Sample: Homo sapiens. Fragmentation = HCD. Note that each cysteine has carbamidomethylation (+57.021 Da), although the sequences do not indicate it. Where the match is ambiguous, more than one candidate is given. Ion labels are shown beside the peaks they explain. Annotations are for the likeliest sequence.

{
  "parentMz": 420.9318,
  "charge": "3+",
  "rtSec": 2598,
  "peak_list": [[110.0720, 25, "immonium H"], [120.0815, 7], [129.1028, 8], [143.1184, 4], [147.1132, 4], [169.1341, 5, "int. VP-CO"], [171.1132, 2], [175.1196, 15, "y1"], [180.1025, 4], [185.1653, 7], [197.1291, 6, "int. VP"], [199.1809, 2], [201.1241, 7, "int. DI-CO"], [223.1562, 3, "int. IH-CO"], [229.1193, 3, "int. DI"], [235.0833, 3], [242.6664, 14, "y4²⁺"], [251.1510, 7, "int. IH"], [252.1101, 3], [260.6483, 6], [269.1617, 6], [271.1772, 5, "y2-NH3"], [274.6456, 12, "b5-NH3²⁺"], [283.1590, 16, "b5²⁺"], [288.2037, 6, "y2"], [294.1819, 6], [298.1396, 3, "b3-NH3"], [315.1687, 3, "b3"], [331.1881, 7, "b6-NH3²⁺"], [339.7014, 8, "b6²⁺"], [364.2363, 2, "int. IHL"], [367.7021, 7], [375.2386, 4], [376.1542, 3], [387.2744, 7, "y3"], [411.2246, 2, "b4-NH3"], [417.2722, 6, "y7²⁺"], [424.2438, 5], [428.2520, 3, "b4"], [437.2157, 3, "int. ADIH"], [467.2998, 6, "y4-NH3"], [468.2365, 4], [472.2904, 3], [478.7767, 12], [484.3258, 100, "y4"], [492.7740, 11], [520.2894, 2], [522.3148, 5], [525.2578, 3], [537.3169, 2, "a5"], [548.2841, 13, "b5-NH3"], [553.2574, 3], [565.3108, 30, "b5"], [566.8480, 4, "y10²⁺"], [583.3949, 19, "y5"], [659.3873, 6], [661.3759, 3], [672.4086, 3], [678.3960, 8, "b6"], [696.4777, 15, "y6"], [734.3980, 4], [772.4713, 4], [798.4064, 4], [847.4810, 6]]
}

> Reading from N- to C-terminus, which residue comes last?
That is arginine (R).

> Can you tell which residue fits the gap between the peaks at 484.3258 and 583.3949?
Delta = 99.0691; match: valine (V) (residue mass 99.0684).

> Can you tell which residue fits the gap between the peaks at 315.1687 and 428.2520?
The gap comes to 113.0833. The residue that fits is leucine or isoleucine (L/I), residue mass 113.0841.

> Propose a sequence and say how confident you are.
KADIHLVPVLR
Match confidence: 0.99
Could also be: none found

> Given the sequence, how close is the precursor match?
The calculated m/z comes out at 420.9311, for an error of +1.7 ppm.

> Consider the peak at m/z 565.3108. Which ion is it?
At m/z 565.3108 the ion is b5, which denotes the first 5 residues (KADIH), charge 1+.

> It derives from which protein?
Protocadherin-12 (PCDH12, Q9NPG4), residues 772 to 782.

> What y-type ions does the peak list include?
y1, y2, y3, y4, y5, y6, y7 and y10.